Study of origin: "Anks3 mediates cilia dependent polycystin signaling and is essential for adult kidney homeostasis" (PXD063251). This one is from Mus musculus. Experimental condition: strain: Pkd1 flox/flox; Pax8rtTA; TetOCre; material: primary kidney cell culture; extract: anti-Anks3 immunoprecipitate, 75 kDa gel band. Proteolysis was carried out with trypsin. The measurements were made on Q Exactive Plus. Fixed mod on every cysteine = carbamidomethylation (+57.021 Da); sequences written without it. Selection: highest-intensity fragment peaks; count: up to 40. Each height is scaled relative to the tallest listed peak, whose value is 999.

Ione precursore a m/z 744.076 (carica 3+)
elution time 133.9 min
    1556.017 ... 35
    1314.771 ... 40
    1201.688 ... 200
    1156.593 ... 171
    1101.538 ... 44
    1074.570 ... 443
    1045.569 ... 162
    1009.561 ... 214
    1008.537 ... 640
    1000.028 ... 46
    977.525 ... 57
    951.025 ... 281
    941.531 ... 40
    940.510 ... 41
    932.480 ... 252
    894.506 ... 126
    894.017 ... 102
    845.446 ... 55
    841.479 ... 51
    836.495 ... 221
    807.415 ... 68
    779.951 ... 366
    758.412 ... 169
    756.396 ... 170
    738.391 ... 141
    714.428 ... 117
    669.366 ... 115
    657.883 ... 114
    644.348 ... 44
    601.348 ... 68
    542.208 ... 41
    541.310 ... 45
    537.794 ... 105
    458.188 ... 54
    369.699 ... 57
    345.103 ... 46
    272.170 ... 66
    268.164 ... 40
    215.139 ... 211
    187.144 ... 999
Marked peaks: y11 (1201.688) | y11^2 (601.348) | y12 (1314.771) | y12^2 (657.883) | y13^2 (714.428) | y14^2 (779.951) | y15^2 (836.495) | y16^2 (894.017) | y17^2 (951.025) | y18^2 (1008.537) | b2 (215.139) | y18-NH3^2 (1000.028) | b5-NH3 (542.208) | a2 (187.144) | parent-NH3^3 (738.391) | int(DND) (345.103) | int(LDND) (458.188)
Candidates:
  TLDNDIMLIKLSSP[Oxidation]VTLNAR (35%)
Neutral mass: 2229.206 Da